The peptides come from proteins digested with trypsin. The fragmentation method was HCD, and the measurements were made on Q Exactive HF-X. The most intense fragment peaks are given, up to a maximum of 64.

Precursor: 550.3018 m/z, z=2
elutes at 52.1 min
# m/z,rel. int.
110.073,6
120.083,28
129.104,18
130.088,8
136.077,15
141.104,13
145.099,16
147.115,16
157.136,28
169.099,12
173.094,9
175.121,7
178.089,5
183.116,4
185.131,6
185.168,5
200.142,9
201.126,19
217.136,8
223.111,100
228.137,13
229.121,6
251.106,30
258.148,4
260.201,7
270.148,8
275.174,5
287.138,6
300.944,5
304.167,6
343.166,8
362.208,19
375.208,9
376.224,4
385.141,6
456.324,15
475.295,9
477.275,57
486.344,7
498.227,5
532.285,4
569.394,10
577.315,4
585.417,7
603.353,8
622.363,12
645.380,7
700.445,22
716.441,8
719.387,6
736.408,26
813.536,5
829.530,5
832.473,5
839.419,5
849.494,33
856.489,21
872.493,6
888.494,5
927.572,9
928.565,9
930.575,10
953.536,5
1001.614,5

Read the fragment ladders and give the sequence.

The precursor sits at m/z 550.3018 with charge 2+, so the neutral mass is 1098.589 Da.

y fragments, read from the C-terminus, starting with one water and one proton (19.018):
y1 147.115: +128.097 = K
y2 275.174: +128.059 = Q
y3 362.208: +87.034 = S
y4 475.295: +113.087 = L/I
y5 622.363: +147.068 = F
y6 736.408: +114.045 = N
y7 849.494: +113.086 = L/I
Beyond the last y ion, up to the whole peptide (MH+): 250.10 = possibly S + Y

Reading, N- to C-terminus: <gap 250.10>LNFLSQK (unresolved stretches are given as masses). Any L could be I.

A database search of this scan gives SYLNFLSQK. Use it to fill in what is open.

SY weighs 250.095, for the gap of 250.10.
Whole peptide: calculated 1098.571 Da, measured 1098.589.

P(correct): 99%
Peak identities:
mz,ion
223.111,a2+
849.494,y7+
251.106,b2+
120.083,imm. F
736.408,y6+
362.208,y3+
129.104,y1-H2O+
147.115,y1+
136.077,imm. Y
622.363,y5+
475.295,y4+
375.208,internal LNF
130.088,y1-NH3+
719.387,y6-NH3+
275.174,y2+
832.473,y7-NH3+
258.148,y2-NH3+